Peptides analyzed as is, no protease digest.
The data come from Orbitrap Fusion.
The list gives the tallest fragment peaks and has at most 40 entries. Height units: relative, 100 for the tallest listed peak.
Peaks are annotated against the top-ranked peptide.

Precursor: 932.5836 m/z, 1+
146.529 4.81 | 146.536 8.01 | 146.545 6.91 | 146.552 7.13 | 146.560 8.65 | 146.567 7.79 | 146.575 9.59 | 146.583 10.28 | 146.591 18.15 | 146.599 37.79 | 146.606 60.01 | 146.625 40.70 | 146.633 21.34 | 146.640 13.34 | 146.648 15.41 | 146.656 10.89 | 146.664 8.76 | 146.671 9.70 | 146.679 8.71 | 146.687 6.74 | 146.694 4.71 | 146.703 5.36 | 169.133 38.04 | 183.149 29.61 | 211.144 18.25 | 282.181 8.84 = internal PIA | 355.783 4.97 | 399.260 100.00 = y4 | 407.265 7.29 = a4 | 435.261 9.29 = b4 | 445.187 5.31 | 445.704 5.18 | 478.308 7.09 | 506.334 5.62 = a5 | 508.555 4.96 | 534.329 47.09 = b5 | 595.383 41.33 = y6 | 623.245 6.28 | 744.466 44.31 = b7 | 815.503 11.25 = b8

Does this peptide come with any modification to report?
Yes, it has cyclisation to pyroglutamate on the N-terminus.

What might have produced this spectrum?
{"(-17.03)-QLLPVPIAV": "99%"}

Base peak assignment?
That's y4 at m/z 399.260, in other words the last 4 residues (PIAV), charge 1+.

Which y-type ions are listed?
y4 and y6.

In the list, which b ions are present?
b4, b5, b7 and b8.

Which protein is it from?
Transmembrane protein 245 (TMEM245, Q9H330), residues 376 to 384.